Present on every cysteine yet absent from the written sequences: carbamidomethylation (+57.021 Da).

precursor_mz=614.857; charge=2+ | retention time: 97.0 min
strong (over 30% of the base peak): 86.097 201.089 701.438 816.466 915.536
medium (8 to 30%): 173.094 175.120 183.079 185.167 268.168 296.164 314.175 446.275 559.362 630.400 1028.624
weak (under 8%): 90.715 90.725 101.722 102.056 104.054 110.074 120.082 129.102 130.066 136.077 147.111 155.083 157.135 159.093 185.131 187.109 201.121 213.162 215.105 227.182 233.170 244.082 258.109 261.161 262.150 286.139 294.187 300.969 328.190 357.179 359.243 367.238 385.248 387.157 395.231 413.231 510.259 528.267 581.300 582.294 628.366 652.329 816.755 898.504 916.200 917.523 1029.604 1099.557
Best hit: EAIVDAALSALR
How sure: almost certain, 99%
Calculated monoisotopic mass: 1227.6823 Da | Share of listed intensity explained: 83% | Bond coverage: 9 of 11 | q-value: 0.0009 | From protein: Protein disulfide-isomerase A6 (PDIA6, Q15084) | Taxon: Homo sapiens | Neutral mass: 1227.699 Da | Peptide ends: one end was not made by the enzyme | Order taken from the database: E1-A2, A10-L11
Marked peaks: y1 at 175.120, y3 at 359.243, y4 at 446.275, y5 at 559.362, y6 at 630.400, y7 at 701.438, y8 at 816.466, y9 at 915.536, y10 at 1028.624, b2 at 201.089, b3 at 314.175, b5 at 528.267, y9-NH3 at 898.504, b2-H2O at 183.079, b3-H2O at 296.164, b4-H2O at 395.231, b5-H2O at 510.259, b6-H2O at 581.300, a1 at 102.056, a2 at 173.094, internal AI-CO at 157.135, internal AI at 185.131, internal IV-CO at 185.167, internal VD-CO at 187.109, internal IV at 213.162, internal VD at 215.105, internal DAA at 258.109, internal IVD at 328.190, internal VDAA at 357.179, internal LSAL at 385.248, imm L/I at 86.097

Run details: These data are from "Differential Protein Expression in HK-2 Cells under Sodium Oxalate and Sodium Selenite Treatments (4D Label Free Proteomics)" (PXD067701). The sample analysed here came from Homo sapiens. Proteins were subjected to digestion with trypsin. Instrument: Q Exactive (fragmentation by HCD).